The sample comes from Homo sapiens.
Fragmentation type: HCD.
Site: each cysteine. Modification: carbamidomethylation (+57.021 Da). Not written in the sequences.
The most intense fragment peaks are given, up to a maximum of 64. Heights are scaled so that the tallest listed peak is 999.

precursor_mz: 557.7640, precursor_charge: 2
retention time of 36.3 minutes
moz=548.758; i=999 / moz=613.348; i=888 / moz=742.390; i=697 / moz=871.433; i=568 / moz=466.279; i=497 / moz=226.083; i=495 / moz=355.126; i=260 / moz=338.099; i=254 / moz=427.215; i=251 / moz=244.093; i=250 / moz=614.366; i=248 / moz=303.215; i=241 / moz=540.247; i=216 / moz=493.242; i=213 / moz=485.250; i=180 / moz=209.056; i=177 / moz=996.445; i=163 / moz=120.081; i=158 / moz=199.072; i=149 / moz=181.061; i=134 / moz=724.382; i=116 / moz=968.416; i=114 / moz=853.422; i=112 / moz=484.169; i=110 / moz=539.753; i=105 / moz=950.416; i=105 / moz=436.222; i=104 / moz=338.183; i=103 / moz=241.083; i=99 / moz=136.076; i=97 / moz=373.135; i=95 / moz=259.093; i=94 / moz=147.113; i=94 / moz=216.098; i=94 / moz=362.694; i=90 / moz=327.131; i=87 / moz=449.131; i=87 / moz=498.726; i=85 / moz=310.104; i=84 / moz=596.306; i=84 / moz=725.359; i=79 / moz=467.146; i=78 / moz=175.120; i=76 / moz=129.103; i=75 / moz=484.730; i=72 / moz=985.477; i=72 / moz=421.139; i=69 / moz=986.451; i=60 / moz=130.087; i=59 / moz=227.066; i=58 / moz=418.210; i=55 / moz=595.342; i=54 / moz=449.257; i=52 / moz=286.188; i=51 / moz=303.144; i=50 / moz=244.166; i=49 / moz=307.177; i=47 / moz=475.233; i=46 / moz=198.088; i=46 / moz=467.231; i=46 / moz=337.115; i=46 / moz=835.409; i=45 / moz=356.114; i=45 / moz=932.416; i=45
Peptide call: ENEEFYRK
Posterior probability: 99%
Competing matches: none
Mods: none
Molecular formula: C49H71N13O17
Error: +3.9 ppm
Species: Homo sapiens
Precursor neutral mass: 1113.513 Da
Annotated peaks:
y1+ 147.113
y2+ 303.215
y3+ 466.279
y4+ 613.348
y4++ 307.177
y5+ 742.390
y6+ 871.433
y6++ 436.222
y7+ 985.477
y7++ 493.242
b2+ 244.093
b3+ 373.135
b7+ 968.416
y1-H2O+ 129.103
y1-NH3+ 130.087
y2-NH3+ 286.188
y5-H2O+ 724.382
y5-NH3+ 725.359
y5-H2O++ 362.694
y6-H2O+ 853.422
y6-H2O++ 427.215
y7-NH3++ 484.730
b2-H2O+ 226.083
b2-NH3+ 227.066
b3-H2O+ 355.126
b3-NH3+ 356.114
b4-H2O+ 484.169
a2+ 216.098
p-H2O++ 548.758
int EE-H2O 241.083
int EE 259.093
F immonium 120.081
Y immonium 136.076